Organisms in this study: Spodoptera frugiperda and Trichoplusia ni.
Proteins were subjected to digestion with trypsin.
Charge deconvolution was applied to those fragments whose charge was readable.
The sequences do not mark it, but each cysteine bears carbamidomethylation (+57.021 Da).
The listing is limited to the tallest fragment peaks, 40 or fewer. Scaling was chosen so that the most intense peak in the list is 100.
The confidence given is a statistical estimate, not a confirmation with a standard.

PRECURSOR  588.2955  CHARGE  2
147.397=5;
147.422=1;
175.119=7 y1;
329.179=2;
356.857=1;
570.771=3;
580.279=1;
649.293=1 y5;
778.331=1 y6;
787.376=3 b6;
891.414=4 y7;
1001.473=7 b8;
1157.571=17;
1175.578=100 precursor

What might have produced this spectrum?
QRIEMEVDR
Probability: 99%